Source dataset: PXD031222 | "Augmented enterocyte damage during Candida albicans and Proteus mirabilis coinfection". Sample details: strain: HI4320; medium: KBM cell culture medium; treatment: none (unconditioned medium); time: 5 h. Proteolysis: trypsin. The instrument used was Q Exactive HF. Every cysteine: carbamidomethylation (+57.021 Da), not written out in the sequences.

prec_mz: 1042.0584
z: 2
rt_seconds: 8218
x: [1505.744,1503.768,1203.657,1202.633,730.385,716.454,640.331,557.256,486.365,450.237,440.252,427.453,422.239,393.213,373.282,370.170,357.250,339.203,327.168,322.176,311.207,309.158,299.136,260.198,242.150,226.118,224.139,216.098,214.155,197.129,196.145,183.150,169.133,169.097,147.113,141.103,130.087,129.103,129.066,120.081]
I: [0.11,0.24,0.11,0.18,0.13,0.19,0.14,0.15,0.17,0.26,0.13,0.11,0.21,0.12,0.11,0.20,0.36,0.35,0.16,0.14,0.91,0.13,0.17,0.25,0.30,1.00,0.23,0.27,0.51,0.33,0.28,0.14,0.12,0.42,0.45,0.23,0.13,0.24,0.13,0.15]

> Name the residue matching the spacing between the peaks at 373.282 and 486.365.
Between the peaks lies a gap of 113.083, matching leucine or isoleucine (L/I), for which the residue mass is 113.084.

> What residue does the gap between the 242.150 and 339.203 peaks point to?
Between the peaks lies a gap of 97.053, matching proline (P), for which the residue mass is 97.053.

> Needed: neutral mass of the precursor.
By the relation M = (m/z − 1.00728) × 2, M is 2082.102 Da.

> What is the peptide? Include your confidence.
QLPAGITAECPTQTEILLK - very strong

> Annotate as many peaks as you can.
int AG (129.066) | y1-H2O (129.103) | y1-NH3 (130.087) | int PA-CO (141.103) | y1 (147.113) | int PA (169.097) | a2 (214.155) | b2-H2O (224.139) | int PAG (226.118) | b2 (242.150) | y2 (260.198) | int PTQ-H2O (309.158) | a3 (311.207) | b3-NH3 (322.176) | int PTQ (327.168) | b3 (339.203) | y3 (373.282) | b4-NH3 (393.213) | int PAGIT (440.252) | b5-NH3 (450.237) | y4 (486.365) | int PTQTE (557.256) | y6 (716.454) | y10 (1202.633) | y13 (1503.768)

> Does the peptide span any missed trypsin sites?
No.

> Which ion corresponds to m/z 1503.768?
m/z 1503.768 corresponds to y13, i.e. the last 13 residues (TAECPTQTEILLK), charge 1+.